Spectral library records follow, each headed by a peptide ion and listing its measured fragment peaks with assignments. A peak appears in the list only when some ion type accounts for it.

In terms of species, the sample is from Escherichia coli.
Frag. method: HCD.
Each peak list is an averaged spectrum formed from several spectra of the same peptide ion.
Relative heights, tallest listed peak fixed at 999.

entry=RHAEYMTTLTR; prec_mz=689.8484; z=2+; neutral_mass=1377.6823
# mz	int	label
157.108	999	y(1)-H2O+
158.093	199	y(1)-NH3+
175.119	998	y(1)+
259.139	356	y(2)-NH3+
277.140	175	b(2)-NH3+
681.335	740	parent-NH3++
990.451	287	b(8)+
1085.521	341	y(9)+
1103.519	280	b(9)+
1222.577	693	y(10)+
Estimated confidence: 99%

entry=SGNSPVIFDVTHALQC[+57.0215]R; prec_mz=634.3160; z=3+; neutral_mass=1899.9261
# mz	int	label
120.081	999	immonium F
145.061	93	b(2)+
175.119	223	y(1)+
259.103	95	b(3)+
310.211	58	internal PVI
328.124	67	b(4)-H2O+
346.135	82	b(4)+
443.223	54	y(7)++
463.210	67	y(3)+
576.293	112	y(4)+
623.807	132	y(10)++
647.335	143	y(5)+
680.345	210	y(11)++
778.404	130	y(13)++
885.439	178	y(7)+
886.456	76	y(7)+ isotope
984.510	61	y(8)+
1099.524	103	y(9)+
1246.608	147	y(10)+
1247.592	75	y(10)+ isotope
Estimated confidence: 99%

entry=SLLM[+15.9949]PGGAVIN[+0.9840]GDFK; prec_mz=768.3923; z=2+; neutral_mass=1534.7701
# mz	int	label
120.081	349	immonium F
127.087	93	internal PG-CO
129.102	279	y(1)-H2O+
130.086	168	y(1)-NH3+
143.118	97	internal AV-CO
147.113	268	y(1)+
155.082	76	internal PG
171.113	79	internal AV
173.128	716	a(2)+
183.113	49	b(2)-H2O+
199.180	88	internal LL-CO
201.123	999	b(2)+
212.103	222	internal PGG
227.175	52	internal LL
228.134	67	internal GAV
261.127	134	internal LM[+15.9949]
276.170	55	y(2)-H2O+
283.140	481	internal PGGA
285.156	52	internal GGAV
288.082	139	internal N[+0.9840]GD
294.181	412	y(2)+
296.197	128	b(3)-H2O+
314.207	612	b(3)+
382.208	360	internal PGGAV
401.165	54	internal IN[+0.9840]GD
461.242	84	b(4)+
466.230	197	y(4)+
495.293	89	internal PGGAVI
538.275	52	y(11)++
581.256	462	y(5)+
694.340	195	y(6)+
793.409	63	y(7)+
921.470	52	y(9)+
978.487	84	y(10)+
1057.536	58	y(11)-H2O+
1075.541	385	y(11)+
Estimated confidence: 99%